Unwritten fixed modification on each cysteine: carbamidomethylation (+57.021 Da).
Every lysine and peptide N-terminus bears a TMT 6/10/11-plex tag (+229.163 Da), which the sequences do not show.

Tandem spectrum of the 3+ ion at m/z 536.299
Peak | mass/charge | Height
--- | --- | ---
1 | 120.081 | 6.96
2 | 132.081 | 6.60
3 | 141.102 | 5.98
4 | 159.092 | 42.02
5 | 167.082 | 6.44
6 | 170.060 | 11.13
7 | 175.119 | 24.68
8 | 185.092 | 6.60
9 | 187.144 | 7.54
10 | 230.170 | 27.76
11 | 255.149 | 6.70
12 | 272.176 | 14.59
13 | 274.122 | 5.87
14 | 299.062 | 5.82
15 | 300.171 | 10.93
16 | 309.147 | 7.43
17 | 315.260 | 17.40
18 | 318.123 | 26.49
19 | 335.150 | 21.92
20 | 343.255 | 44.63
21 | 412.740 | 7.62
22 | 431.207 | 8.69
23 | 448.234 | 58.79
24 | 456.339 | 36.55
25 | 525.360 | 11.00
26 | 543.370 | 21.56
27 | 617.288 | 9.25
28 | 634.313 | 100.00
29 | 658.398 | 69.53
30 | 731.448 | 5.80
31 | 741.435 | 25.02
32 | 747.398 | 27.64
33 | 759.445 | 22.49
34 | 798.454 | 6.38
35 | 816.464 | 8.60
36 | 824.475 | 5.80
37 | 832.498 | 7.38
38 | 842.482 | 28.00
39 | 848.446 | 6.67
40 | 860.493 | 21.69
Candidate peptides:
1. ILSDTTLWLCR, high
PTMs: only the fixed ones; Elemental formula: C69[13C]4H120N17[15N]O20S; Monoisotopic mass: 1605.8752 Da; Matched intensity: 88%; Bond coverage: 10 of 10; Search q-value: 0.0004; Neutral mass: 1605.875 Da; Residues the ladder does not order: none
Ions assigned: 175.119 y1; 335.150 y2; 448.234 y3; 634.313 y4; 747.398 y5; 848.446 y6; 343.255 b1; 456.339 b2; 543.370 b3; 658.398 b4; 759.445 b5; 860.493 b6; 318.123 y2-17; 431.207 y3-17; 617.288 y4-17; 309.147 y4-17(2+); 525.360 b3-18; 741.435 b5-18; 842.482 b6-18; 315.260 a1; 731.448 a5; 832.498 a6; 272.176 LW-28 internal; 274.122 LC internal; 300.171 LW internal; 159.092 W immonium; 230.170 intact tag

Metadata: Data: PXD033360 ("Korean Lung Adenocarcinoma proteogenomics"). Sample species: Homo sapiens. Conditions of this sample: material: lung tissue; clinical group: never-smoker lung adenocarcinoma without EGFR or ALK alteration; extract: tryptic peptides, high-pH reversed-phase fraction, global proteome; fraction: 22. Enzyme used for proteolysis: trypsin. These are HCD spectra acquired on Q Exactive.